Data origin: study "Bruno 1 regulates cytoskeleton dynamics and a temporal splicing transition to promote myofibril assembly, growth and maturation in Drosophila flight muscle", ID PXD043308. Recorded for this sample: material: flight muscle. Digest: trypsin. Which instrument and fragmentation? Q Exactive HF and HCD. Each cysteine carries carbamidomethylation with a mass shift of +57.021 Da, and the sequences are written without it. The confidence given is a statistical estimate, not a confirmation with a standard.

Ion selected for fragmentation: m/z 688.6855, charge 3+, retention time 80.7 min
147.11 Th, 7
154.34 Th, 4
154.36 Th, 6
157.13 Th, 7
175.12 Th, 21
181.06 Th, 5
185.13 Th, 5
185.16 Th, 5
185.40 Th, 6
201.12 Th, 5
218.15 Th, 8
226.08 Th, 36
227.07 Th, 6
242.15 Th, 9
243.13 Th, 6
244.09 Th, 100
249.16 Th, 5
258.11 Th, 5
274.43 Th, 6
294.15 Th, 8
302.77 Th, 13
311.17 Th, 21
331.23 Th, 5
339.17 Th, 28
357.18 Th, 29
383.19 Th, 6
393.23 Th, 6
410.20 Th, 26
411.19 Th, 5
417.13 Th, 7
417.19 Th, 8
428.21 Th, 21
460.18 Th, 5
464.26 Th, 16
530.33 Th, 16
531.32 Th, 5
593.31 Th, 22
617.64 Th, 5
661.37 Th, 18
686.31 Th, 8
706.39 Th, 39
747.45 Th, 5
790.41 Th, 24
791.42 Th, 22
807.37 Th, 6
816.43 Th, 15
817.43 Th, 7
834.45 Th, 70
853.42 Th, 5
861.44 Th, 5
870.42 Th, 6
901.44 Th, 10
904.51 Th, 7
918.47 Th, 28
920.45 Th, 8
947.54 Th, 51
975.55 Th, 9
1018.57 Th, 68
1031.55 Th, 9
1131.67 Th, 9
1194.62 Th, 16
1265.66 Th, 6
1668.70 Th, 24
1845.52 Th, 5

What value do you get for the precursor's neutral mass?
Applying (m/z − 1.00728) × 3 yields 2063.035 Da.

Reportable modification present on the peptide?
Negative.

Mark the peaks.
147.11 y1 | 218.15 y2 | 331.23 y3 | 530.33 y5 | 661.37 y6 | 790.41 y7 | 918.47 y8 | 1031.55 y9 | 1194.62 y10 | 1265.66 y11 | 244.09 b2 | 357.18 b3 | 428.21 b4 | 686.31 b7 | 870.42 b9 | 201.12 y2-NH3 | 901.44 y8-NH3 | 226.08 b2-H2O | 227.07 b2-NH3 | 339.17 b3-H2O | 410.20 b4-H2O | 411.19 b4-NH3 | 853.42 b9-NH3 | 157.13 internal-LA-CO | 185.13 internal-LA | 242.15 internal-QL | 258.11 internal-QE | 460.18 internal-QEMA

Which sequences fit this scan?
DQLASNGLAYLQEMAQLAK [almost certain, 99%]
Further peaks fit a co-eluting peptide: ENIALQLEAAFR (2+), giving 175.12 y1 | 393.23 y3 | 464.26 y4 | 706.39 y6 | 834.45 y7 | 947.54 y8 | 1018.57 y9